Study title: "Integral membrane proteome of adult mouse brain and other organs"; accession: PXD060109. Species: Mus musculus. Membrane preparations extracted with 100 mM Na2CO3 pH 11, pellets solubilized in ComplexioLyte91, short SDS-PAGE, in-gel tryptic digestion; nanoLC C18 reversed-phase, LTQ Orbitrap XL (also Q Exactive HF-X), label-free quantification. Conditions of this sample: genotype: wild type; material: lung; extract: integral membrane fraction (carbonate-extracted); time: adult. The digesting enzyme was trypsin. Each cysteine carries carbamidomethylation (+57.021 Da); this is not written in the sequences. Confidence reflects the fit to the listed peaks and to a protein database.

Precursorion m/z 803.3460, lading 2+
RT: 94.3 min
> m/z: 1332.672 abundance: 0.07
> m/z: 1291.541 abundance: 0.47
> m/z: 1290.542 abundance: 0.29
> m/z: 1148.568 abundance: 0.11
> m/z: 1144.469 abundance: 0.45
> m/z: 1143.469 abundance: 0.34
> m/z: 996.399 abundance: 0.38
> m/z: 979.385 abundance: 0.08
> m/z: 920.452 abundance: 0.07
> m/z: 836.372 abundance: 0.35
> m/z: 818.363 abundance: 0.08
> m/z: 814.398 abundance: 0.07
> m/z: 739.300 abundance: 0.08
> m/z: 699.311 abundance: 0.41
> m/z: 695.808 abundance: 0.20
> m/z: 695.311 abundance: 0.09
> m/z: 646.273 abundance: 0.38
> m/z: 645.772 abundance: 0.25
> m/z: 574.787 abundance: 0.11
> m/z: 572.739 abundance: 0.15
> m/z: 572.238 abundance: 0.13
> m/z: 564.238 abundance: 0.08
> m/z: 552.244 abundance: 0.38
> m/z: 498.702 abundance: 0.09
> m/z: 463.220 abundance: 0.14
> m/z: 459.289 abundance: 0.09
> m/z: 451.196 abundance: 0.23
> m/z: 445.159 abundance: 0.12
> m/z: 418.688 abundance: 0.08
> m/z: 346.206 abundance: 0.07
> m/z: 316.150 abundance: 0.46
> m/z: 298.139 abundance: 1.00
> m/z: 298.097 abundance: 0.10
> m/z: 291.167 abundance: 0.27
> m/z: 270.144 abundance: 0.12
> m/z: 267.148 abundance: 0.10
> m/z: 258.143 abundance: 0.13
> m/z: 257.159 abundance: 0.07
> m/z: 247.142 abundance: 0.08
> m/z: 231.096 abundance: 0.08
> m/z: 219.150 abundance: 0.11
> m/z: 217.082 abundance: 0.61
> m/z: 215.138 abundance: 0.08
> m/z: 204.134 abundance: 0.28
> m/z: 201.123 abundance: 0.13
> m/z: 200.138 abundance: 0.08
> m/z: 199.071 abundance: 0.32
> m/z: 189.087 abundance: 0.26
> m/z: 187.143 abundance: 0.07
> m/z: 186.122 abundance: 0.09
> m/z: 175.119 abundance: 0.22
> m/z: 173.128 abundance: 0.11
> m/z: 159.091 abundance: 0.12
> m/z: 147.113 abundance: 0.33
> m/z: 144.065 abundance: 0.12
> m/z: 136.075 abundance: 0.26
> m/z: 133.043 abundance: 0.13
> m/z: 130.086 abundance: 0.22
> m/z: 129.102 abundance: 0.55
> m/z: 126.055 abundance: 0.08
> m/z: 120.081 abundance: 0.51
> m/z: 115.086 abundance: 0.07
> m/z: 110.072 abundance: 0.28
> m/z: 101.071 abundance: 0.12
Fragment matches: y1 147.113, y2 204.134, y3 291.167, y4 451.196, y5 552.244, y6 699.311, y7 836.372, y7 2+ 418.688, y8 996.399, y8 2+ 498.702, y9 1143.469, y9 2+ 572.238, y10 1290.542, y10 2+ 645.772, y11 2+ 695.311, b2 217.082, b3 316.150, b4 463.220, y1-H2O 129.102, y1-NH3 130.086, y2-H2O 186.122, y7-H2O 818.363, b2-H2O 199.071, b3-H2O 298.139, a2 189.087, int(TV-CO) 173.128, int(TV) 201.123, int(VF-CO) 219.150, int(VF) 247.142, int(CH) 298.097, imm H 110.072, imm F 120.081, imm C(cam) 133.043, y9 2+ iso1 572.739, y10 2+ iso1 646.273, y9 iso1 1144.469
Top candidate: DTVFFCHFTCSGK
P(correct): 99%
Modified residues: only the fixed ones; Molecular formula: C71H100N18O21S2; Calculated mass: 1604.6752 Da; Error: +1.4 ppm; Share of listed intensity explained: 75%; Protein match: Intercellular adhesion molecule 2 (Icam2, P35330); Protein's organism: Mus musculus; Measured neutral mass: 1604.677 Da; Stretches of unproven order: D1-T2